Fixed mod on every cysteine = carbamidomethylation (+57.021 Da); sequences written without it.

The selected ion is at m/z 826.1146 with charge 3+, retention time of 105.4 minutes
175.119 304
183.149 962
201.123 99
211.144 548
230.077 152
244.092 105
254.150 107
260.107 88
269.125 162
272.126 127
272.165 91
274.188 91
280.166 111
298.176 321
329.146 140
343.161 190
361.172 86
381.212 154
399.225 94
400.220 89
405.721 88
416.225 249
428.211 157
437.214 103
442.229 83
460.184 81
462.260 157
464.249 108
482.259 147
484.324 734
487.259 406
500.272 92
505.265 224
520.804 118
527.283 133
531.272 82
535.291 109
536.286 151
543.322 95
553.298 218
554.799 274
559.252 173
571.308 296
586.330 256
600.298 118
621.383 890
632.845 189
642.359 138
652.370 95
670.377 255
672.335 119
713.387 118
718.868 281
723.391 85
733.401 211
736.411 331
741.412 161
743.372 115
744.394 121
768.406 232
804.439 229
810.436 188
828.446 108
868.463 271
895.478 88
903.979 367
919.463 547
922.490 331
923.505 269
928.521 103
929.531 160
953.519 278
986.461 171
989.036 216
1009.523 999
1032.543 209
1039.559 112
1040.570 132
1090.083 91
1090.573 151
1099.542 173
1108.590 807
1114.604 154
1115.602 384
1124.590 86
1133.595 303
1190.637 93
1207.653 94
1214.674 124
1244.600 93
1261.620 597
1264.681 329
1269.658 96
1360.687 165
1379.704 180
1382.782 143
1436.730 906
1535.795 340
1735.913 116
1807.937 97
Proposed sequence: PLSTTAVASLVGDGVVSWDHPIVR
Probability: 90%
Calculated mass: 2475.3122 Da
Precursor error: +4.0 ppm
Bond coverage: 21 of 23
Source protein: Serine hydrolase (EHO51_06540, A0A3G8M501)
Fragment annotation:
y1 175.12
a2 183.15
int. LS 201.12
b2 211.14
int. GDG 230.08
int. VGD 272.13
y2 274.19
b3-18 280.17
b3 298.18
int. VGDG 329.15
int. STTA 361.17
b4-18 381.21
b4 399.23
b5-18 482.26
y4 484.32
b5 500.27
y8(2+) 505.27
b6-18 553.30
y9(2+) 554.80
b6 571.31
y5 621.38
y11(2+) 632.85
b7-18 652.37
b7 670.38
y13(2+) 718.87
y6 736.41
b8 741.41
y14(2+) 768.41
b9-18 810.44
b9 828.45
y16(2+) 868.46
y17(2+) 903.98
y7 922.49
y18(2+) 953.52
y19(2+) 989.04
y8 1009.52
y20(2+) 1039.56
y21(2+) 1090.08
y9-18 1090.57
y9 1108.59
y22-18(2+) 1124.59
y22(2+) 1133.60
y10-17 1190.64
y10 1207.65
y11 1264.68
b14 1269.66
y12 1379.70
y13 1436.73
y14 1535.80
y16 1735.91

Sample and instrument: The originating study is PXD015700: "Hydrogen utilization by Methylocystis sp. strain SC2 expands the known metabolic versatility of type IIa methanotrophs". Sampled organism(s): Methylocystis hydrogenophila. Recorded for this sample: strain: SC2; material: cells. The digest was prepared with trypsin. The peptides were measured on Q Exactive.